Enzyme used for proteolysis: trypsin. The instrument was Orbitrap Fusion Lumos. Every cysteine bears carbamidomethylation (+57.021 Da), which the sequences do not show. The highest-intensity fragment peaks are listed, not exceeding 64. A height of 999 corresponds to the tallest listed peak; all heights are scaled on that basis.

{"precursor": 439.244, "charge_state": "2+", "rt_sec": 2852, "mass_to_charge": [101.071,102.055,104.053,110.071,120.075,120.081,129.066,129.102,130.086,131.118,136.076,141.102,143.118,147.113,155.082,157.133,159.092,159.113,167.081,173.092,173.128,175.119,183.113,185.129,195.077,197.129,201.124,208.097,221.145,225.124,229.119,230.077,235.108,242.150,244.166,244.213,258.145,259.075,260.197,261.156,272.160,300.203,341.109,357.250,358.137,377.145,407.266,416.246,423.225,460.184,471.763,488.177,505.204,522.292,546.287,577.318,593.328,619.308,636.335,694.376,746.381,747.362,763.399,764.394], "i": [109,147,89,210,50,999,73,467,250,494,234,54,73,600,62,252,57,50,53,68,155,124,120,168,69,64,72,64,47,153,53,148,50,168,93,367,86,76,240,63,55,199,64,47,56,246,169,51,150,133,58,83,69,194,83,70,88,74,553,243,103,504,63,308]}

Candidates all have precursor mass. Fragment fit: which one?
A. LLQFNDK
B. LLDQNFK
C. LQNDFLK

LQNDFLK, candidate C. Counting the matched b and y ions gives 2 for A, 2 for B and 7 for C.

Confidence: 99%
Peaks accounted for: 101.071: imm Q | 120.081: imm F | 129.102: y1-H2O | 130.086: y1-NH3 | 147.113: y1 | 225.124: b2-NH3 | 230.077: int. ND | 242.150: b2 | 260.197: y2 | 358.137: int. QND | 377.145: int. NDF | 407.266: y3 | 505.204: int. QNDF | 522.292: y4 | 619.308: y5-NH3 | 636.335: y5 | 746.381: y6-H2O | 747.362: y6-NH3 | 764.394: y6